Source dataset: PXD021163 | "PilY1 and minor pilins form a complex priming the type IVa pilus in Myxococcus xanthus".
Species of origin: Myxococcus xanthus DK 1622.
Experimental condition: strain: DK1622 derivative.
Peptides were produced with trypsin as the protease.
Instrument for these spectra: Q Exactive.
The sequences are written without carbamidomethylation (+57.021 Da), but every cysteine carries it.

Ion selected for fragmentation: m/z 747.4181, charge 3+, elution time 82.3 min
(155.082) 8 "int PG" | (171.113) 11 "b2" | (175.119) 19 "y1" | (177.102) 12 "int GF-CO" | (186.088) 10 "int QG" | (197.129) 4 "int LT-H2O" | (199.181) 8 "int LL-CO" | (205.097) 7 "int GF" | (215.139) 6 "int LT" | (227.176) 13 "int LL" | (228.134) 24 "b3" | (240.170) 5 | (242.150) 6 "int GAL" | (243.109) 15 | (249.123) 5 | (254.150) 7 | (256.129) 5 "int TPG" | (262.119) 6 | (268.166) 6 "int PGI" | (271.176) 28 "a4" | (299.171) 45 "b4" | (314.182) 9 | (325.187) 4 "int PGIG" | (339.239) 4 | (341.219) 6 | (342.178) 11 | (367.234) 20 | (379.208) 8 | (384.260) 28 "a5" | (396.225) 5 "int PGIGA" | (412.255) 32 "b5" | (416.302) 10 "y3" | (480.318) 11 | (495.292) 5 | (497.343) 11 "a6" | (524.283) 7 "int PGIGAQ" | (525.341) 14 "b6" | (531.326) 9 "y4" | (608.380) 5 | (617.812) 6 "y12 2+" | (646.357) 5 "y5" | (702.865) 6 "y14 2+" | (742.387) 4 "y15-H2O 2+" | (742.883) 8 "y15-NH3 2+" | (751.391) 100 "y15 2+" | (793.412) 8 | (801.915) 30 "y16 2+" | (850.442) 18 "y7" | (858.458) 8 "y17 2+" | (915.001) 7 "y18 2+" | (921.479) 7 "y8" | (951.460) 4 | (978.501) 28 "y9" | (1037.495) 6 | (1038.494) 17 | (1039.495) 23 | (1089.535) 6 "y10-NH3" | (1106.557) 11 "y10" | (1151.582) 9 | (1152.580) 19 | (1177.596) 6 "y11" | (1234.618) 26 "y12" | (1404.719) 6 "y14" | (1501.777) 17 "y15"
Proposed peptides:
#1 LGGALLLTPGIGAQGAGFDDLKR (prob. 0.99)
Explained intensity: 76%
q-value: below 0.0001
Organism: Myxococcus xanthus
Observed mass: 2239.232 Da
Residues whose order the peaks leave open: L1-G2, G10-I11, G17-F18, L21-K22